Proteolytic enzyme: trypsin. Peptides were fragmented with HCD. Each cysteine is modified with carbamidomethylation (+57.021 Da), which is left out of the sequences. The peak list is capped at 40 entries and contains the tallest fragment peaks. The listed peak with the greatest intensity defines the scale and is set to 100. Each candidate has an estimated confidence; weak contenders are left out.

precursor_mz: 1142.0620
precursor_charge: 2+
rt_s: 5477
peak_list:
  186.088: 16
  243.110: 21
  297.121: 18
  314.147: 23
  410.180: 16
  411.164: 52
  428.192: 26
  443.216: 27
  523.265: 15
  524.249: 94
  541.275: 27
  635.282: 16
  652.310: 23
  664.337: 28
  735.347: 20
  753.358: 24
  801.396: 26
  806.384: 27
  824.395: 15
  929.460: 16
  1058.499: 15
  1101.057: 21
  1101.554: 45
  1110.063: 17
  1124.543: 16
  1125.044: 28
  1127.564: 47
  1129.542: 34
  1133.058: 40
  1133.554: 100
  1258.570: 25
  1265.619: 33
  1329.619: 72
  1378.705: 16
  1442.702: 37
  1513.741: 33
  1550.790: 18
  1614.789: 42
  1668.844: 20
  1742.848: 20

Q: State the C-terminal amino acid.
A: Lysine [K].

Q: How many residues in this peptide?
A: A total of 21 residues.

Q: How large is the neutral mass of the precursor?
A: 2282.109 Da [(m/z − 1.00728) × 2].

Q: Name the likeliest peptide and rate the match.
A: QNANLQTAIAEAEQHGEM[Oxidation]ALK (0.99)

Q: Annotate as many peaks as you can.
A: y6 at 664.337, y7 at 801.396, y8 at 929.460, y9 at 1058.499, y10 at 1129.542, y11 at 1258.570, y12 at 1329.619, y13 at 1442.702, y14 at 1513.741, y15 at 1614.789, y16 at 1742.848, b2 at 243.110, b3 at 314.147, b4 at 428.192, b5 at 541.275, y12-CH4SO at 1265.619, y13-CH4SO at 1378.705, y15-CH4SO at 1550.790, b3-NH3 at 297.121, b4-H2O at 410.180, b4-NH3 at 411.164, b5-H2O at 523.265, b5-NH3 at 524.249, b6-NH3 at 652.310, b7-NH3 at 753.358, b8-NH3 at 824.395, prec-CH4SO++ at 1110.063, prec-H2O++ at 1133.058, prec-NH3++ at 1133.554, NA internal at 186.088